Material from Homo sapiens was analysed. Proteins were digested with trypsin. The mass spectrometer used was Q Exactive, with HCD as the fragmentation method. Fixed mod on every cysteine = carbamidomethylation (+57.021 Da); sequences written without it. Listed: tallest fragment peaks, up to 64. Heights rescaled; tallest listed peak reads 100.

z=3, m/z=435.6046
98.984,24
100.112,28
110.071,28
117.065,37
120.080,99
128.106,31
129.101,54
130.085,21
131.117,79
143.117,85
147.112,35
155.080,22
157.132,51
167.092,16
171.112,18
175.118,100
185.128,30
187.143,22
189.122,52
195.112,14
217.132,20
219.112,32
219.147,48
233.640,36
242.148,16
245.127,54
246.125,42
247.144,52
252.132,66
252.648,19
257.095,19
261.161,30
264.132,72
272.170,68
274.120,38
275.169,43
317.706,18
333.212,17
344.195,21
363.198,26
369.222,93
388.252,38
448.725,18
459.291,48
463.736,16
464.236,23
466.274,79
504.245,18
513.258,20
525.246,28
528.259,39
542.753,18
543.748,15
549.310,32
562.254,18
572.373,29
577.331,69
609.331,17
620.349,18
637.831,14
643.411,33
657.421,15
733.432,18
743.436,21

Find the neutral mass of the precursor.
Applying (m/z − 1.00728) × 3 yields 1303.792 Da.

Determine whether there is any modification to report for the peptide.
Modifications to report: none.

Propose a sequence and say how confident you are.
LGHQLLALAIGAK 99%

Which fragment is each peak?
110.071  H immonium
129.101  y1-H2O
130.085  y1-NH3
143.117  a2
147.112  y1
171.112  b2
275.169  y3
388.252  y4
459.291  y5
549.310  b5
572.373  y6
643.411  y7
733.432  b7

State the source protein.
Multifunctional protein CAD (CAD, P27708), residues 253 to 265.

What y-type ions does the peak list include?
y1, y3, y4, y5, y6 and y7.

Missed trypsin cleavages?
Missed cleavages: none.

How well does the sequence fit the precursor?
Compared with the calculated m/z (435.6065), the error amounts to -4.3 ppm.